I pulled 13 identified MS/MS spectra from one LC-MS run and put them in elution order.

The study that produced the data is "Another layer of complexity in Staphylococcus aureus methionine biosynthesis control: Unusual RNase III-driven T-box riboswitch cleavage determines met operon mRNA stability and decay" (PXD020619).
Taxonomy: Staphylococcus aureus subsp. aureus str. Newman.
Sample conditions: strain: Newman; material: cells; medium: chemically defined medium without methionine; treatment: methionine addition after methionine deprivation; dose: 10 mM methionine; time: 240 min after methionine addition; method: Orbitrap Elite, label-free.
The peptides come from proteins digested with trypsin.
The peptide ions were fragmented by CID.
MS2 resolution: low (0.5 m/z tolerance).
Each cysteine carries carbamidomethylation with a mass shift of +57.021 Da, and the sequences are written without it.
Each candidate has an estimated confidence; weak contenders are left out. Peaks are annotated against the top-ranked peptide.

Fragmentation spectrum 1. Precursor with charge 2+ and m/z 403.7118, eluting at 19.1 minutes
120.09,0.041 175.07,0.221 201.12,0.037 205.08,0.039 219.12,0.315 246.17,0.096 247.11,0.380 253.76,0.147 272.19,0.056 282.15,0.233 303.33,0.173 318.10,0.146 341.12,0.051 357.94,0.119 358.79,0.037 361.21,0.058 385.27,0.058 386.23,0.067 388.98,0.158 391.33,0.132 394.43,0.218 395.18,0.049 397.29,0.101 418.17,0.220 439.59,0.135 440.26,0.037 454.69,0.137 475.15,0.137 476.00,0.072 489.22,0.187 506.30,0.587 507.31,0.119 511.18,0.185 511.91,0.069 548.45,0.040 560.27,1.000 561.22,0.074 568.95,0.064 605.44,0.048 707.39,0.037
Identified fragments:
* 175.07 = y1 +R
* 246.17 = y2 +A
* 418.17 = y4 +GD
* 489.22 = y5 +A
* 560.27 = y6 +A
* 707.39 = y7 +F
* 247.11 = b2 +VF
* 318.10 = b3 +A
* 561.22 = b6 +AGD
* 219.12 = a2
* 120.09 = immonium F
First choice: VFAAGDAR
Posterior probability: 99%
Explained intensity: 45%
Observed mass: 805.409 Da

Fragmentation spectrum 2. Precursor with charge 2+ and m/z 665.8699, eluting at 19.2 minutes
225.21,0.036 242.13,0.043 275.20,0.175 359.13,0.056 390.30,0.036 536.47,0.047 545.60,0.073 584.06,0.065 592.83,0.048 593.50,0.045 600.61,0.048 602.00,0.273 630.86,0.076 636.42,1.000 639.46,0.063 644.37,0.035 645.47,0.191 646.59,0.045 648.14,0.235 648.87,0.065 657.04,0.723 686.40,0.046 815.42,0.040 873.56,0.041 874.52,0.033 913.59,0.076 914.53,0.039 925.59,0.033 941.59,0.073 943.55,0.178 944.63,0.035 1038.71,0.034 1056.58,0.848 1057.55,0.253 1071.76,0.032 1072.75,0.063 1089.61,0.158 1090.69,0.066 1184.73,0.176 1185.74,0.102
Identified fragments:
* 275.20 = y2 +KK
* 390.30 = y3 +D
* 645.47 = y5 +RV
* 873.56 = y7 +LD
* 1089.61 = y9 +SE
* 545.60 = y9(2+)
* 242.13 = b2 +LQ
* 686.40 = b6
* 941.59 = b8 +RV
* 1056.58 = b9 +D
* 1184.73 = b10 +K
* 592.83 = b10(2+)
* 1071.76 = y9-18
* 225.21 = b2-17
* 1038.71 = b9-18
* 913.59 = a8
* 657.04 = parent-18(2+)
* 646.59 = y5+i
* 1057.55 = b9+i
* 1090.69 = y9+i
* 1185.74 = b10+i
First choice: LQSELDRVDKK
Posterior probability: 99%
Explained intensity: 57%
Observed mass: 1329.725 Da

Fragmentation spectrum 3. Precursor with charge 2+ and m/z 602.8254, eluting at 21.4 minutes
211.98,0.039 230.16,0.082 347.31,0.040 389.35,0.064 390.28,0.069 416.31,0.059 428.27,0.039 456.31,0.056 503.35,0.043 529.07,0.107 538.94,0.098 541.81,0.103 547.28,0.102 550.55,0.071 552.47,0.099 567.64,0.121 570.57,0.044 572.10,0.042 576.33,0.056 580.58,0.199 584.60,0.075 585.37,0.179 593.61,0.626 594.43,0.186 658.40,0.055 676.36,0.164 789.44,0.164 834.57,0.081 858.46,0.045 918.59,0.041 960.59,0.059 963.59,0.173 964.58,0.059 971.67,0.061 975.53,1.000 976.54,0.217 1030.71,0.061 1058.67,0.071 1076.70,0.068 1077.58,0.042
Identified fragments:
* 347.31 = y3 +ISK
* 547.28 = y5 +AE
* 676.36 = y6 +E
* 789.44 = y7 +I
* 918.59 = y8 +E
* 975.53 = y9 +G
* 552.47 = y10(2+) +K
* 230.16 = b2 +TK
* 416.31 = b4 +GE
* 858.46 = b8
* 1058.67 = b10 +IS
* 593.61 = parent-18(2+)
* 976.54 = y9+i
First choice: TKGEIEAEISK
Posterior probability: 99%
Explained intensity: 55%
Observed mass: 1203.636 Da

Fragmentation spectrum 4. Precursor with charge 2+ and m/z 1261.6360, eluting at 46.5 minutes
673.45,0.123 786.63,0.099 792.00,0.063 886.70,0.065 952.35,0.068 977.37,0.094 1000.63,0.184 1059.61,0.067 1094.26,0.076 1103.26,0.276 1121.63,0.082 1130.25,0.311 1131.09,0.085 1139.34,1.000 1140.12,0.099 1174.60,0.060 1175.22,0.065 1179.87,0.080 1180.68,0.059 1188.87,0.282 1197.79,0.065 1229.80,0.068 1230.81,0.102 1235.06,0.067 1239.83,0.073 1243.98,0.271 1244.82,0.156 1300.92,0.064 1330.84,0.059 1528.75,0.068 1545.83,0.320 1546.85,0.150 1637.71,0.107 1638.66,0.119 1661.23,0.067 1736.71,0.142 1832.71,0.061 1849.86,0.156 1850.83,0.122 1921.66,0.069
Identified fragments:
* 673.45 = y6
* 786.63 = y7 +I
* 1000.63 = y9 +DV
* 1229.80 = y11 +TK
* 1330.84 = y12 +T
* 1545.83 = y14 +TN
* 1059.61 = y19(2+)
* 1103.26 = y20(2+) +S
* 977.37 = b9
* 1637.71 = b15
* 1736.71 = b16 +V
* 1849.86 = b17 +I
* 1139.34 = b21(2+)
* 1188.87 = b22(2+) +V
* 1528.75 = y14-17
* 1094.26 = y20-18(2+)
* 1174.60 = b11-18
* 1832.71 = b17-17
* 1130.25 = b21-18(2+)
* 1546.85 = y14+i
* 1638.66 = b15+i
* 1850.83 = b17+i
First choice: STESNTNQDTNTTKDVIALKDVK
Posterior probability: 99%
Explained intensity: 71%
Observed mass: 2521.257 Da

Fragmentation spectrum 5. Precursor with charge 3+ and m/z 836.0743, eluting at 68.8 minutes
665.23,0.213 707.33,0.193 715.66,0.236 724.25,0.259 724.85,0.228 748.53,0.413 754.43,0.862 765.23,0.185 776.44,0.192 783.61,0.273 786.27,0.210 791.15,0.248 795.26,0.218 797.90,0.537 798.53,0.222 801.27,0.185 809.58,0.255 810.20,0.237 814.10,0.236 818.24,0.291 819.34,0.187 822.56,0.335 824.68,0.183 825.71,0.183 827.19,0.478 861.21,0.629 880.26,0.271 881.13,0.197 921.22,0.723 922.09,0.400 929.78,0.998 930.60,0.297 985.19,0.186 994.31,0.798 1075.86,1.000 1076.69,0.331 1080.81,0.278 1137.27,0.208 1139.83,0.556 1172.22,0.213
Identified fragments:
* 748.53 = y7
* 724.25 = y13(2+)
* 825.71 = y15(2+) +SD
* 861.21 = y16(2+) +A
* 929.78 = y17(2+) +H
* 994.31 = y18(2+) +E
* 1075.86 = y19(2+) +Y
* 1139.83 = y20(2+) +Q
* 797.90 = y21(3+) +L
* 786.27 = b6
* 665.23 = b11(2+)
* 765.23 = b13(2+) +TV
* 822.56 = b14(2+) +D
* 880.26 = b15(2+) +D
* 1080.81 = b19(2+)
* 1137.27 = b20(2+) +L
* 715.66 = b12(2+) or y13-18(2+)
First choice: DLQYEHASDRITVDDTATQLSK
Posterior probability: 99%
Explained intensity: 52%
Observed mass: 2505.201 Da

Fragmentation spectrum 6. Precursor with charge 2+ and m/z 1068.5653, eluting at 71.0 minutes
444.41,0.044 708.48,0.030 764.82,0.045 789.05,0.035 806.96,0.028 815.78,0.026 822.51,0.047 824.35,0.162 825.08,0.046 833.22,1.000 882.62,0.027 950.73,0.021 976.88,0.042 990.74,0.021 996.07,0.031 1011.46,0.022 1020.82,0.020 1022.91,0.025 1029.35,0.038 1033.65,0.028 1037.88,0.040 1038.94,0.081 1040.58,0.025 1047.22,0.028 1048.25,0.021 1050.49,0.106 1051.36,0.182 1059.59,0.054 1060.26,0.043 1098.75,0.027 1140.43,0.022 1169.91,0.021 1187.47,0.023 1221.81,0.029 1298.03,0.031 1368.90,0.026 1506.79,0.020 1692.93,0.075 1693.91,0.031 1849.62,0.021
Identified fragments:
* 833.22 = y15(2+)
* 708.48 = b7
* 822.51 = b8 +N
* 950.73 = b9 +Q
* 1506.79 = b15
* 1692.93 = b17 +AD
* 1040.58 = y9-18
* 1098.75 = y10-17
* 824.35 = y15-18(2+)
* 1050.49 = a11
* 1059.59 = parent-18(2+)
* 1693.91 = b17+i
First choice: SVLGDHVNQAGSLVEADRLR
Posterior probability: 90%
Explained intensity: 60%
Observed mass: 2135.116 Da

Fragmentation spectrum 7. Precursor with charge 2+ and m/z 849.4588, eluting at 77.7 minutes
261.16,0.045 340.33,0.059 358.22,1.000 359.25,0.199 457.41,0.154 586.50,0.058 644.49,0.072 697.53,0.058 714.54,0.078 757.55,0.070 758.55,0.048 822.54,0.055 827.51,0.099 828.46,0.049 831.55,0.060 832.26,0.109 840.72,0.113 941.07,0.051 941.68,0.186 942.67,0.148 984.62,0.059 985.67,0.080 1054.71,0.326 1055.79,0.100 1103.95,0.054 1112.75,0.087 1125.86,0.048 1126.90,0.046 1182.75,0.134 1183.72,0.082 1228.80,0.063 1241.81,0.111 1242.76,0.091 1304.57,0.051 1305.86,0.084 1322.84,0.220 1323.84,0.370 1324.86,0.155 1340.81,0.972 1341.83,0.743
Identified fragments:
* 261.16 = y2 +NK
* 358.22 = y3 +P
* 457.41 = y4 +V
* 586.50 = y5 +E
* 714.54 = y6 +Q
* 827.51 = y7 +L
* 941.68 = y8 +N
* 1054.71 = y9 +L
* 1125.86 = y10 +A
* 1182.75 = y11 +G
* 644.49 = b7
* 757.55 = b8 +L
* 984.62 = b10 +NL
* 1112.75 = b11 +Q
* 1241.81 = b12 +E
* 1340.81 = b13 +V
* 340.33 = y3-18
* 697.53 = y6-17
* 1322.84 = b13-18
* 1323.84 = b13-17
* 840.72 = parent-18(2+)
* 359.25 = y3+i
* 828.46 = y7+i
* 1055.79 = y9+i
* 1183.72 = y11+i
* 1242.76 = b12+i
* 1324.86 = b13-17+i
* 1341.83 = b13+i
First choice: VIDSTGALNLQEVPNK
Posterior probability: 99%
Explained intensity: 87%
Observed mass: 1696.903 Da

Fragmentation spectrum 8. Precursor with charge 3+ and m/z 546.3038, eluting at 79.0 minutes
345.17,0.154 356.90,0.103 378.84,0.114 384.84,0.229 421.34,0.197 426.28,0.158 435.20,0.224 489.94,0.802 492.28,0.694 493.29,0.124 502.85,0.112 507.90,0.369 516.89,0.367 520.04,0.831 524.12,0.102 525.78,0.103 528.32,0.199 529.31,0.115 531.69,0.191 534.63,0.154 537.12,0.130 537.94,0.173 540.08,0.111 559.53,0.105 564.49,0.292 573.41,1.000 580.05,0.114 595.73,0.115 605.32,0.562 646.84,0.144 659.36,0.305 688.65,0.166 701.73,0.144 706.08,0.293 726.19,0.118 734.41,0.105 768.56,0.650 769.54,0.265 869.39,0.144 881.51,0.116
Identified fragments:
* 345.17 = y3 +PTK
* 492.28 = y4 +F
* 605.32 = y5 +L
* 384.84 = y6(2+) +Y
* 881.51 = y7 +L
* 489.94 = y8(2+) +P
* 768.56 = y13(2+)
* 659.36 = b6
* 378.84 = b7(2+) +P
* 869.39 = b8 +L
* 435.20 = b8(2+)
* 516.89 = b9(2+) +Y
* 573.41 = b10(2+) +L
* 646.84 = b11(2+) +F
* 507.90 = b9-18(2+)
* 426.28 = b8-18(2+) or b4-17
* 493.29 = y4+i
First choice: TKNVDTPLYLFPTK
Posterior probability: 99%
Explained intensity: 59%
Observed mass: 1635.890 Da

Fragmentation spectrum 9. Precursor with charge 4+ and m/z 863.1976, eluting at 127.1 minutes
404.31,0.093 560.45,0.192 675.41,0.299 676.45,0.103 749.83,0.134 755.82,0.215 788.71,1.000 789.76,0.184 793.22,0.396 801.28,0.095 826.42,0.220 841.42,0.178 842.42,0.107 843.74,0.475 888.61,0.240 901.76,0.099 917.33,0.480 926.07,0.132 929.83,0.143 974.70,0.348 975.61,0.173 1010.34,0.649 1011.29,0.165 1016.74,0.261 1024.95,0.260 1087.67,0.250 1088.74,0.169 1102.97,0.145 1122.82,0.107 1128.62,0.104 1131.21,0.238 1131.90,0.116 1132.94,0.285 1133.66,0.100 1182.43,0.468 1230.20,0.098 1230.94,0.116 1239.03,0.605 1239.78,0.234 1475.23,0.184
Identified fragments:
* 404.31 = y3 +EQK
* 560.45 = y5 +GV
* 675.41 = y6 +D
* 788.71 = y7 +L
* 974.70 = y8 +W
* 1087.67 = y9 +L
* 929.83 = b19(2+)
* 1132.94 = b22(2+) +YDQ
* 1182.43 = b23(2+) +V
* 1239.03 = b24(2+) +L
* 676.45 = y6+i
* 789.76 = y7+i
* 975.61 = y8+i
* 1088.74 = y9+i
First choice: VAGNYAASLLAQTNANKLGYDQVLWLDGVEQK
Posterior probability: 90%
Explained intensity: 44%
Observed mass: 3448.761 Da

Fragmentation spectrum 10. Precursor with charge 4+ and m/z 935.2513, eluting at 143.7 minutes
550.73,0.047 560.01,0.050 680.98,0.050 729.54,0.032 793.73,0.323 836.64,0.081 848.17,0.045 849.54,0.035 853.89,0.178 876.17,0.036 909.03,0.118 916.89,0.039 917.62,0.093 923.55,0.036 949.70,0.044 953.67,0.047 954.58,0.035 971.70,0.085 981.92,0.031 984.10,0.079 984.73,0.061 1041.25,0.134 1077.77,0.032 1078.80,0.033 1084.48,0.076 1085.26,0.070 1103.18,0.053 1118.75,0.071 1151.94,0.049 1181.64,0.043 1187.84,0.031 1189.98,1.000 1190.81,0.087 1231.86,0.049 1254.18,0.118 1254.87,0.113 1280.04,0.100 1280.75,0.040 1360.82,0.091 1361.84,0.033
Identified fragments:
* 984.10 = y16(2+)
* 1041.25 = y17(2+) +N
* 1189.98 = y20(2+) +PIS
* 793.73 = y20(3+)
* 1254.18 = y21(2+) +E
* 836.64 = y21(3+)
* 971.70 = b9
* 1118.75 = b10 +F
* 560.01 = b10(2+)
* 1231.86 = b11 +I
* 1360.82 = b12 +E
* 680.98 = b12(2+)
* 729.54 = b13(2+) +P
* 1361.84 = b12+i
First choice: EITDKTVALFIEPISNPQMIAIDVKPYYQLCK
Posterior probability: 90%
Explained intensity: 58%
Observed mass: 3736.976 Da

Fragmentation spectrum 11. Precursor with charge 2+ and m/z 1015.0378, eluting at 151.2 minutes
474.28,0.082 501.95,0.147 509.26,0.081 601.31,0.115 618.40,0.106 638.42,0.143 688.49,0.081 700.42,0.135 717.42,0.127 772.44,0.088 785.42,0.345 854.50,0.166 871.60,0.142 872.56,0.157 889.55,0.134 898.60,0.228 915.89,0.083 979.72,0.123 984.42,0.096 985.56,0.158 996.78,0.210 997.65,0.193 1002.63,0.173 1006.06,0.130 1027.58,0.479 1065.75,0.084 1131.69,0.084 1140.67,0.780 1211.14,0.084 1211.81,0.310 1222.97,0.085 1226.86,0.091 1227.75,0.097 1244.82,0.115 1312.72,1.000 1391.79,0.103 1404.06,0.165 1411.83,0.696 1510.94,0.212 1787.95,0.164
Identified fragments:
* 509.26 = y4
* 638.42 = y5 +E
* 785.42 = y6 +F
* 898.60 = y7 +I
* 1027.58 = y8 +E
* 1140.67 = y9 +I
* 1211.81 = y10 +A
* 1312.72 = y11 +T
* 1411.83 = y12 +V
* 1510.94 = y13 +V
* 1787.95 = y15 +NY
* 618.40 = b5
* 717.42 = b6 +V
* 889.55 = b8 +TA
* 1002.63 = b9 +I
* 1131.69 = b10 +E
* 1244.82 = b11 +I
* 1391.79 = b12 +F
* 601.31 = b5-17
* 700.42 = b6-17
* 871.60 = b8-18
* 872.56 = b8-17
* 985.56 = b9-17
* 1227.75 = b11-17
* 1006.06 = parent-18(2+)
First choice: QLNYVVTAIEIFEQYAK
Posterior probability: 99%
Explained intensity: 78%
Observed mass: 2028.061 Da

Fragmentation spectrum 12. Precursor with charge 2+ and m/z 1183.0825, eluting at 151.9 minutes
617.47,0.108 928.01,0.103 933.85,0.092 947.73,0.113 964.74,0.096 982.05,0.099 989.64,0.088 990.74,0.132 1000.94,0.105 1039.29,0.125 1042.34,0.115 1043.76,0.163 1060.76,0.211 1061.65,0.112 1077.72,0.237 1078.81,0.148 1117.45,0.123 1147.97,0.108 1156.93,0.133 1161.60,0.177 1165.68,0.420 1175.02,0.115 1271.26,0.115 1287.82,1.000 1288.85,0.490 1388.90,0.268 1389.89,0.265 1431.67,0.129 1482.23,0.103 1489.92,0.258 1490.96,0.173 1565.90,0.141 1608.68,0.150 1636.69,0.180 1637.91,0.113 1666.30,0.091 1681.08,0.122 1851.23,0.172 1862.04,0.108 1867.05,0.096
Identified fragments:
* 964.74 = y8
* 1077.72 = y9 +L
* 1287.82 = y11 +PI
* 1388.90 = y12 +T
* 1489.92 = y13 +T
* 933.85 = y16(2+) +NDF
* 1060.76 = b10-18 or y9-17
* 1078.81 = y9+i
* 1389.89 = y12+i
* 1490.96 = y13+i
First choice: DGTLLNDFTTPILQEVMENSK
Posterior probability: 90%
Explained intensity: 39%
Observed mass: 2364.150 Da

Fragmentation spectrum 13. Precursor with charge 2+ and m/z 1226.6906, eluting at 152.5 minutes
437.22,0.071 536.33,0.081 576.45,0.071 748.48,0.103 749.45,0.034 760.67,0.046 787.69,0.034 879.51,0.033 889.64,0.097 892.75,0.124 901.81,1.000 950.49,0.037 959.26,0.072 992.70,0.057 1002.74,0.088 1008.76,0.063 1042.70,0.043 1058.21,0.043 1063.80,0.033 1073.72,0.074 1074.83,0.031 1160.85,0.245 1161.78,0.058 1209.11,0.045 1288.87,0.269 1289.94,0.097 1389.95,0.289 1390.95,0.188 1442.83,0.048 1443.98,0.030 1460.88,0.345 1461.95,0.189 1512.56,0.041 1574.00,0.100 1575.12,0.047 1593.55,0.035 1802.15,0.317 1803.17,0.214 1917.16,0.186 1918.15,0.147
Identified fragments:
* 576.45 = y5
* 760.67 = y7 +AI
* 889.64 = y8 +E
* 1002.74 = y9 +I
* 1073.72 = y10 +A
* 1160.85 = y11 +S
* 1288.87 = y13 +GA
* 1389.95 = y14 +T
* 1460.88 = y15 +A
* 1574.00 = y16 +L
* 787.69 = y16(2+)
* 1802.15 = y18 +PM
* 901.81 = y18(2+)
* 1917.16 = y19 +D
* 959.26 = y19(2+)
* 1008.76 = y20(2+) +V
* 1058.21 = y21(2+) +V
* 536.33 = b5
* 748.48 = b7 +DP
* 879.51 = b8 +M
* 992.70 = b9 +L
* 1063.80 = b10 +A
* 1442.83 = y15-18
* 892.75 = y18-18(2+)
* 749.45 = b7+i
* 1074.83 = y10+i
* 1161.78 = y11+i
* 1289.94 = y13+i
* 1390.95 = y14+i
* 1461.95 = y15+i
* 1575.12 = y16+i
* 1803.17 = y18+i
* 1918.15 = y19+i
First choice: (-17.03)-QIIVVDPMLATGASAIEAITSLKK
Posterior probability: 99%
Explained intensity: 94%
Observed mass: 2451.367 Da